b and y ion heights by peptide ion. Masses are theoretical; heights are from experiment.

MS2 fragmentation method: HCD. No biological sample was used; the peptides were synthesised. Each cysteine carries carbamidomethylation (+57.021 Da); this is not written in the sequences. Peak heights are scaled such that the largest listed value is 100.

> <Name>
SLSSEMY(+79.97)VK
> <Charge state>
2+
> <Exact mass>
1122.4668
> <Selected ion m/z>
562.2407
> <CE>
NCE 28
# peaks
147.11 <3.00> "y1"
201.12 <32.01> "b2"
246.18 <3.00> "y2"
288.16 <6.00> "b3"
418.67 <1.00> "y6²⁺"
462.18 <3.00> "y7²⁺"
489.21 <10.00> "y3"
620.25 <18.01> "y4"
749.29 <9.00> "y5"
836.33 <26.00> "y6"
923.36 <100.00> "y7"
$$$$

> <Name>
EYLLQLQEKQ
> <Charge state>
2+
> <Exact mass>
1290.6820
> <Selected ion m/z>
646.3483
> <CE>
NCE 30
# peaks
147.08 <35.01> "y1"
275.17 <37.01> "y2"
293.11 <100.00> "b2"
404.21 <31.01> "y3"
406.20 <40.99> "b3"
532.27 <23.00> "y4"
645.36 <52.98> "y5"
773.42 <66.99> "y6"
886.50 <68.99> "y7"
999.58 <37.99> "y8"
$$$$

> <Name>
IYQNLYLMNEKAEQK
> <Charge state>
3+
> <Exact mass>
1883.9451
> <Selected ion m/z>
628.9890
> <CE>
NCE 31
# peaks
147.11 <26.10> "y1"
275.17 <34.79> "y2"
277.15 <81.15> "b2"
404.21 <11.60> "y3"
405.21 <20.29> "b3"
423.72 <7.24> "y7²⁺"
475.25 <39.14> "y4"
489.24 <31.88> "y8²⁺"
519.26 <36.23> "b4"
545.78 <43.48> "y9²⁺"
603.35 <28.98> "y5"
627.31 <100.00> "y10²⁺"
632.34 <17.40> "b5"
683.86 <44.92> "y11²⁺"
732.39 <34.79> "y6"
740.88 <86.96> "y12²⁺"
741.38 <68.12> "b12²⁺"
795.40 <5.80> "b6"
804.91 <85.50> "y13²⁺"
805.90 <21.74> "b13²⁺"
846.43 <60.89> "y7"
869.93 <7.24> "b14²⁺"
886.44 <78.27> "y14²⁺"
977.47 <91.31> "y8"
1090.56 <78.27> "y9"
1253.62 <59.42> "y10"
1366.70 <13.05> "y11"
1480.75 <14.49> "y12"
1481.75 <7.24> "b12"
$$$$

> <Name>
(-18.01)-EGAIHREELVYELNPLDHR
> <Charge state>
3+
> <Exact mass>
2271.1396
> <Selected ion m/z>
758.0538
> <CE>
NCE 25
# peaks
175.12 <5.00> "y1"
312.18 <36.01> "y2"
319.17 <18.99> "y5²⁺"
376.20 <9.00> "y6²⁺"
388.20 <2.00> "b7²⁺"
427.20 <6.00> "y3"
432.74 <9.00> "y7²⁺"
452.72 <14.00> "b8²⁺"
490.24 <2.00> "b5"
497.26 <4.00> "y8²⁺"
509.26 <42.99> "b9²⁺"
558.79 <56.01> "b10²⁺"
578.79 <14.00> "y9²⁺"
628.33 <3.00> "y10²⁺"
637.34 <66.02> "y5"
640.33 <24.00> "b11²⁺"
684.87 <2.00> "y11²⁺"
704.85 <100.00> "b12²⁺"
749.39 <4.00> "y12²⁺"
751.38 <43.99> "y6"
761.39 <34.01> "b13²⁺"
775.38 <1.00> "b7"
818.41 <37.99> "b14²⁺"
864.47 <21.00> "y7"
866.94 <1.00> "b15²⁺"
891.96 <2.00> "y14²⁺"
904.43 <4.00> "b8"
960.49 <1.00> "y15²⁺"
980.99 <9.00> "b17²⁺"
993.51 <12.00> "y8"
1017.51 <9.00> "b9"
1049.52 <1.00> "b18²⁺"
1116.58 <17.00> "b10"
1156.57 <14.00> "y9"
1255.64 <2.00> "y10"
1279.64 <5.00> "b11"
1408.69 <6.00> "b12"
1521.77 <2.00> "b13"
1635.81 <2.00> "b14"
$$$$

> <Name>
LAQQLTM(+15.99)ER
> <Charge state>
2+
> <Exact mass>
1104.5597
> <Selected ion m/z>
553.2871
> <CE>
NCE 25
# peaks
175.12 <7.45> "y1"
185.13 <35.11> "b2"
304.16 <11.70> "y2"
313.19 <36.18> "b3"
333.17 <5.32> "y5²⁺"
397.20 <4.25> "y6²⁺"
441.25 <26.59> "b4"
451.20 <23.40> "y3"
461.23 <92.53> "y7²⁺"
496.75 <29.79> "y8²⁺"
552.24 <100.00> "y4"
554.33 <19.15> "b5"
655.38 <2.13> "b6"
665.33 <64.89> "y5"
793.39 <72.36> "y6"
802.41 <1.06> "b7"
921.45 <24.46> "y7"
931.46 <1.06> "b8"
992.48 <9.58> "y8"
$$$$

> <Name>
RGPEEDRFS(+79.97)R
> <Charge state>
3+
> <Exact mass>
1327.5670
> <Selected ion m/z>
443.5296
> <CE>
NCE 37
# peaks
156.09 <2.00> "b3²⁺"
175.12 <14.00> "y1"
214.13 <83.01> "b2"
220.62 <3.00> "b4²⁺"
285.14 <3.00> "b5²⁺"
311.18 <8.00> "b3"
420.70 <20.00> "b7²⁺"
440.23 <100.00> "b4"
494.24 <4.00> "b8²⁺"
569.27 <60.01> "b5"
684.29 <48.00> "b6"
$$$$

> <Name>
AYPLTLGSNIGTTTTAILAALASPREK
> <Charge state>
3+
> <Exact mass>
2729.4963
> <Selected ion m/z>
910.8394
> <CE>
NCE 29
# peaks
147.11 <7.78> "y1"
235.11 <16.66> "b2"
332.16 <22.22> "b3"
344.19 <6.67> "y6²⁺"
436.25 <3.33> "y8²⁺"
445.24 <4.44> "b4"
471.77 <3.33> "y9²⁺"
529.31 <21.11> "y4"
546.29 <11.11> "b5"
616.34 <42.21> "y5"
659.38 <8.89> "b6"
670.90 <3.33> "y13²⁺"
687.38 <42.21> "y6"
716.40 <2.22> "b7"
771.95 <3.33> "y15²⁺"
800.46 <34.45> "y7"
822.47 <7.78> "y16²⁺"
850.98 <47.78> "y17²⁺"
871.50 <42.21> "y8"
907.52 <12.22> "y18²⁺"
942.54 <46.66> "y9"
964.54 <18.88> "y19²⁺"
1008.06 <18.88> "y20²⁺"
1030.56 <5.55> "b10"
1036.57 <100.00> "y21²⁺"
1055.62 <35.55> "y10"
1087.58 <3.33> "b11"
1093.11 <45.56> "y22²⁺"
1143.64 <47.78> "y23²⁺"
1168.70 <12.22> "y11"
1188.63 <4.44> "b12"
1200.18 <10.00> "y24²⁺"
1239.74 <11.11> "y12"
1248.71 <16.66> "y25²⁺"
1340.79 <6.67> "y13"
1390.72 <5.55> "b14"
1441.84 <12.22> "y14"
1542.89 <4.44> "y15"
1700.95 <11.11> "y17"
$$$$

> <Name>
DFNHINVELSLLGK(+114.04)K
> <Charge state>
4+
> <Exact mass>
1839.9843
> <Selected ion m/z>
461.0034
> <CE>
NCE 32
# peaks
147.11 <12.00> "y1"
263.10 <8.00> "b2"
280.18 <5.00> "y4²⁺"
336.72 <4.00> "y5²⁺"
371.17 <6.00> "b6²⁺"
380.24 <3.00> "y6²⁺"
389.25 <41.99> "y2"
420.70 <8.00> "b7²⁺"
436.78 <5.00> "y7²⁺"
446.27 <100.00> "y3"
485.22 <7.00> "b8²⁺"
514.20 <21.00> "b4"
541.77 <2.00> "b9²⁺"
559.36 <73.00> "y4"
585.28 <3.00> "b10²⁺"
627.29 <24.00> "b5"
672.44 <20.00> "y5"
741.33 <39.99> "b6"
759.47 <35.01> "y6"
840.40 <34.01> "b7"
872.56 <7.00> "y7"
969.44 <35.01> "b8"
1001.60 <3.00> "y8"
1082.53 <4.00> "b9"
1169.56 <3.00> "b10"
$$$$

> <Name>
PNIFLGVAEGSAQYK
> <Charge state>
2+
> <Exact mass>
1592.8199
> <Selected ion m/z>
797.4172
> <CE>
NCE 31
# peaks
147.11 <6.00> "y1"
212.10 <100.00> "b2"
310.18 <12.00> "y2"
325.19 <66.02> "b3"
438.23 <6.00> "y3"
472.26 <26.00> "b4"
509.27 <8.00> "y4"
585.34 <7.00> "b5"
596.30 <8.00> "y5"
642.36 <8.00> "b6"
653.33 <22.00> "y6"
741.43 <6.00> "b7"
782.37 <13.00> "y7"
853.41 <37.99> "y8"
952.47 <14.00> "y9"
1009.49 <74.02> "y10"
1122.58 <40.99> "y11"
1269.65 <33.01> "y12"
1382.73 <8.00> "y13"
1496.77 <2.00> "y14"
$$$$

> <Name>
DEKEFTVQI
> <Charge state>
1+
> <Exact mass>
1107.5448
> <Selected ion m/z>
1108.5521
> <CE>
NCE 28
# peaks
245.08 <3.00> "b2"
260.16 <16.00> "y2"
359.23 <4.00> "y3"
373.17 <14.00> "b3"
460.28 <3.00> "y4"
502.21 <62.99> "b4"
607.34 <14.00> "y5"
649.28 <70.02> "b5"
736.39 <3.00> "y6"
750.33 <50.00> "b6"
849.40 <100.00> "b7"
864.48 <15.00> "y7"
977.46 <49.00> "b8"
993.53 <12.00> "y8"
$$$$